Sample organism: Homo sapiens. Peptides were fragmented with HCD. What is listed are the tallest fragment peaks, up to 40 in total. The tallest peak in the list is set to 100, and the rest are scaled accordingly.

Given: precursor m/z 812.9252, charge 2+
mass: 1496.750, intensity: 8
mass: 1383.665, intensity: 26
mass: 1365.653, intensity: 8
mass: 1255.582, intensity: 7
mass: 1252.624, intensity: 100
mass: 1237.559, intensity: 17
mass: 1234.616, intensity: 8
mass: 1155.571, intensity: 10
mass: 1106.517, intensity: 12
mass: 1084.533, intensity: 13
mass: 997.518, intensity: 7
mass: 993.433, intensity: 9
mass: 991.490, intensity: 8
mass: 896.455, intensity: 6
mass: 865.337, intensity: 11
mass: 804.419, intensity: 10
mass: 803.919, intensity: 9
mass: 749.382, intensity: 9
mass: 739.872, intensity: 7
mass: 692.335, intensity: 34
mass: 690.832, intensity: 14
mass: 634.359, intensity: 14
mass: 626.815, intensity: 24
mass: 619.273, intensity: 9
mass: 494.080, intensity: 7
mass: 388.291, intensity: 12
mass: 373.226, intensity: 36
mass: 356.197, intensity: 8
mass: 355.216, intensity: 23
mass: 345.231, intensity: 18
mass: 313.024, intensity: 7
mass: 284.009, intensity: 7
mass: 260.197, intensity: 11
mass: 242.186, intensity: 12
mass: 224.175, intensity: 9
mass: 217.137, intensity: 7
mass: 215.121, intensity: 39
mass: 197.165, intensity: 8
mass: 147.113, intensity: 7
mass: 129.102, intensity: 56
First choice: KIMPASTFDMDKLK
How sure: very high
Other possibilities: nothing close
Mods: none
Formula: C72H121N17O21S2
Calculated monoisotopic mass: 1623.8364 Da
Mass error: -0.4 ppm
Explained intensity: 79%
Bonds covered: 11 of 13
Protein match: Carnosine N-methyltransferase (CARNMT1, Q8N4J0)
Position in protein: 146-159
Species: Homo sapiens
Neutral mass: 1623.836 Da
What each peak is:
y1-18	129.102
y1	147.113
b2-18	224.175
b2	242.186
y2	260.197
a3	345.231
b3-18	355.216
b3-17	356.197
b3	373.226
y3	388.291
internal-PASTFD	619.273
y11(2+)	626.815
y5	634.359
y12(2+)	692.335
b13(2+)	739.872
y6	749.382
prec-18(2+)	803.919
prec-17(2+)	804.419
y7	896.455
b9	991.490
y9	1084.533
y10	1155.571
y11-18	1234.616
b11	1237.559
y11	1252.624
b12	1365.653
y12	1383.665
y13	1496.750